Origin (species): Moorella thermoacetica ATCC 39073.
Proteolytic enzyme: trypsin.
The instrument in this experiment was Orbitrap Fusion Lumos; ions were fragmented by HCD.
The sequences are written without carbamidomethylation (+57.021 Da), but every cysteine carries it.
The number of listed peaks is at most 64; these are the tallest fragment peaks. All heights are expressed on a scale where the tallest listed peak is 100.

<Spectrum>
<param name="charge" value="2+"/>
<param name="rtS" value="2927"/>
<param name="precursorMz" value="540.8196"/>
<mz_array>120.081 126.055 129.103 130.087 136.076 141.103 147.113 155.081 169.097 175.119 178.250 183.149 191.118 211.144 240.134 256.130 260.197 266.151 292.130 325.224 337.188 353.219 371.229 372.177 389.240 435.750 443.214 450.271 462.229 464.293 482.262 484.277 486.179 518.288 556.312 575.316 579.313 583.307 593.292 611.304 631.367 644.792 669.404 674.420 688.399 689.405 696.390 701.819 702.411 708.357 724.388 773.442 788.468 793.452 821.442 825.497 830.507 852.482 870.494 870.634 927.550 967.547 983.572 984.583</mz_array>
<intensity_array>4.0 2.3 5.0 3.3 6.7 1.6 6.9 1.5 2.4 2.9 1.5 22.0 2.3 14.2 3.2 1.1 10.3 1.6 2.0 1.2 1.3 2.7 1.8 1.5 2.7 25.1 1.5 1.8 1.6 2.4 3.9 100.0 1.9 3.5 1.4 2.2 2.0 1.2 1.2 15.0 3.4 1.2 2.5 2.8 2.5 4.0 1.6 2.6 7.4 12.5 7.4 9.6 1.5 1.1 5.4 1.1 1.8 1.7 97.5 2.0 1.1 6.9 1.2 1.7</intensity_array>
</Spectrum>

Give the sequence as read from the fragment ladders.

The 2+ precursor ion, m/z 540.8196, has neutral mass 1079.625 Da.

y series (read from the C-terminus; start 19.018, water plus a proton):
y1 147.113: +128.095 = K
y2 260.197: +113.084 = L/I
y3 389.240: +129.043 = E
y5 631.367: +242.127 = a gap that fits E + L/I, or K + N (order open)
y6 702.411: +71.044 = A
y7 773.442: +71.031 = A
y8 870.494: +97.052 = P
y9 967.547: +97.053 = P
Spacing between the final y ion and MH+: 113.08 = L/I

Reading from the N-terminal end, the b series starts at a proton (1.007):
b2 211.144: +210.137 = a gap that fits L/I + P (order open)
b? 450.271: +239.127 = a gap that this step does not resolve
b? 821.442: +371.171 = a gap that this step does not resolve
Subtracting water and the last b ion from MH+: 241.18 = a gap that fits K + L/I (order open)

These singly charged ions give only part of the sequence: LPPAA[242.127 Da]ELK. Mass does not tell L from I, so L stands for either.

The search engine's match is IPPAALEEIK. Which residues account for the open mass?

The gap of 242.127 is LE, calculated 242.127.
Total: 1079.623 Da calculated, 1079.625 Da from the precursor.

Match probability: 99%
Assignments:
m/z 129.103: y1-H2O
m/z 130.087: y1-NH3
m/z 141.103: int(PA-CO)
m/z 147.113: y1
m/z 169.097: int(PA)
m/z 183.149: a2
m/z 211.144: b2
m/z 240.134: int(PAA)
m/z 260.197: y2
m/z 266.151: int(PPA)
m/z 337.188: int(PPAA)
m/z 353.219: int(PAAL)
m/z 371.229: y3-H2O
m/z 372.177: int(LEE)
m/z 389.240: y3
m/z 435.750: y8^2+
m/z 443.214: int(ALEE)
m/z 450.271: b5
m/z 482.262: int(PAALE)
m/z 484.277: y9^2+
m/z 579.313: int(PPAALE)
m/z 611.304: int(PAALEE)
m/z 631.367: y5
m/z 702.411: y6
m/z 773.442: y7
m/z 793.452: a8
m/z 821.442: b8
m/z 852.482: y8-H2O
m/z 870.494: y8
m/z 967.547: y9
Likely interfering peptide: AGYVLITADR/2 at m/z 539.80, with y1 175.119, b3 292.130, y4 462.229, y5 575.316, y6 688.399